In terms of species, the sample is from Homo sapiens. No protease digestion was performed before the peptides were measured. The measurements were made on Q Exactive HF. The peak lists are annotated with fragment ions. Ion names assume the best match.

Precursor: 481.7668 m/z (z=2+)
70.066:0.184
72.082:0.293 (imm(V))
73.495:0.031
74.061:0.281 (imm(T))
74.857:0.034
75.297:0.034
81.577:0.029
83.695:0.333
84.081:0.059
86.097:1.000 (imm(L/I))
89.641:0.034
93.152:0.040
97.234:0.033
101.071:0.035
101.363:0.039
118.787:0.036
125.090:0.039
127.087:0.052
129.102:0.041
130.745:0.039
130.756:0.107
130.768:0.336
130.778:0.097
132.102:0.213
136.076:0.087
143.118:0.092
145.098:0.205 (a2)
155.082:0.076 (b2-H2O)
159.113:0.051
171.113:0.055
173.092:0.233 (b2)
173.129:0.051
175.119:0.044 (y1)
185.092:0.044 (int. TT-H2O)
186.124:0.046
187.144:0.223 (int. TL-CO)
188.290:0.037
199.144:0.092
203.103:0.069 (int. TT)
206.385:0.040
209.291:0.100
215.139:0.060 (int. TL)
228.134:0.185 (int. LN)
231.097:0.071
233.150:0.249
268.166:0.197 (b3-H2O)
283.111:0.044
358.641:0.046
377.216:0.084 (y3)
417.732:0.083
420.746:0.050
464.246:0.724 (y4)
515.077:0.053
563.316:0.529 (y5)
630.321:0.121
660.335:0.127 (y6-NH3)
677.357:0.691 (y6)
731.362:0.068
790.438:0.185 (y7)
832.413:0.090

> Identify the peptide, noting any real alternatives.
ATLNVSTTR
ID confidence: very high, 99%

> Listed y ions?
y1, y3, y4, y5, y6 and y7.

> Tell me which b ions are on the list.
b2.

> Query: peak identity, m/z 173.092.
The peak at m/z 173.092 comes from b2, that is, the first 2 residues (AT), charge 1+.